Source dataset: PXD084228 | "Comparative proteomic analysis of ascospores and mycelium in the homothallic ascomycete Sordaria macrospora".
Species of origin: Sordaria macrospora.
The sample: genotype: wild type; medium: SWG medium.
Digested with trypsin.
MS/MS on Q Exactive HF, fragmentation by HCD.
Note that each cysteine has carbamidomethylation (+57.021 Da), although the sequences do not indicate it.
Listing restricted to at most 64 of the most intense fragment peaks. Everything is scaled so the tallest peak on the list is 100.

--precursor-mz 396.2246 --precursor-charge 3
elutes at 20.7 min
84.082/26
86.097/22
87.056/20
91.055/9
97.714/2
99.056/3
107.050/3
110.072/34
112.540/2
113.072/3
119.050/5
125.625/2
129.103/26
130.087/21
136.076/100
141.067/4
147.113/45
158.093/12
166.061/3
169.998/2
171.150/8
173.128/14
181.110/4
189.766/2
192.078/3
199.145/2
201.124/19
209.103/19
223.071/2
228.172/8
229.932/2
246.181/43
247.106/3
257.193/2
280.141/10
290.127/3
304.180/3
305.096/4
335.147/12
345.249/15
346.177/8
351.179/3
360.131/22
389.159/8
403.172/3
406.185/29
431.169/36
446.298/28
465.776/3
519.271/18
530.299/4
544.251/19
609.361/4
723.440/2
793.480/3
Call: NAAHALYTVVK - 0.99
PTMs: none
Molecular formula: C54H87N15O15
Calculated mass: 1185.6506 Da
Precursor error: +1.1 ppm
Cleavages seen: 7 of 10
Organism: Sordaria macrospora
What each peak is: 147.11 y1; 246.18 y2; 345.25 y3; 173.13 y3^2; 446.30 y4; 609.36 y5; 793.48 y7; 465.78 y8^2; 129.10 y1-H2O; 130.09 y1-NH3; 228.17 y2-H2O; 87.06 a1; 158.09 a2; 171.15 VV-CO internal; 181.11 AH-CO internal; 199.15 VV internal; 201.12 TV internal; 209.10 AH internal; 280.14 AAH internal; 351.18 AAHA internal; 84.08 immonium K-NH3; 86.10 immonium L/I; 110.07 immonium H; 136.08 immonium Y